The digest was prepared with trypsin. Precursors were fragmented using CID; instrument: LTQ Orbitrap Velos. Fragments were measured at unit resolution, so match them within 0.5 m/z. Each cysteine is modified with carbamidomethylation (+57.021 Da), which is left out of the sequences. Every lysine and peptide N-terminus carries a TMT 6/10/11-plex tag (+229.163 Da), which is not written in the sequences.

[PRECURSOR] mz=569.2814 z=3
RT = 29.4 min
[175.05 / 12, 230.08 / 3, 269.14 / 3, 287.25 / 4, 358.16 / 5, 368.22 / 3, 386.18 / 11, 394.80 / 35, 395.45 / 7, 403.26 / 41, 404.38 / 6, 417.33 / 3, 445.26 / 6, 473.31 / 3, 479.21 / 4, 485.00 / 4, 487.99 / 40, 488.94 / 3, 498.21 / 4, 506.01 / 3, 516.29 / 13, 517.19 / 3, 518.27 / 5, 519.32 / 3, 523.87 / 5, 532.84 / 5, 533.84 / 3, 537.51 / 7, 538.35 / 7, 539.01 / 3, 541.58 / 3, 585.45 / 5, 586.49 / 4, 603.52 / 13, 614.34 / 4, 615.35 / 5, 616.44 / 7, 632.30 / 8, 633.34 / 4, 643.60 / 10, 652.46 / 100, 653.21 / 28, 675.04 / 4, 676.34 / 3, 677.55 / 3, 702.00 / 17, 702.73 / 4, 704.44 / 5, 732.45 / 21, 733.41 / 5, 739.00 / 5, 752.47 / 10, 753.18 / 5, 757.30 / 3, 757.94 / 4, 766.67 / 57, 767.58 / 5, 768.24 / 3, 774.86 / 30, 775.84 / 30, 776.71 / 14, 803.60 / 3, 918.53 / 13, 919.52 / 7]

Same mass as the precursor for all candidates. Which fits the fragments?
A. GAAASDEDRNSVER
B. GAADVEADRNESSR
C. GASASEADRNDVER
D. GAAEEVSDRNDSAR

C

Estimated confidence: confident
Assignments: 175.05 is y1 | 403.26 is y3 | 518.27 is y4 | 632.30 is y5 | 394.80 is y6^2 | 487.99 is y8^2 | 287.25 is b1 | 358.16 is b2 | 445.26 is b3 | 516.29 is b4 | 603.52 is b5 | 732.45 is b6 | 918.53 is b8 | 652.46 is b11^2 | 702.00 is b12^2 | 766.67 is b13^2 | 386.18 is y3-17 | 614.34 is y5-18 | 643.60 is b11-18^2 | 417.33 is a3 | 404.38 is y3+i | 517.19 is b4+i | 633.34 is y5+i | 733.41 is b6+i | 919.52 is b8+i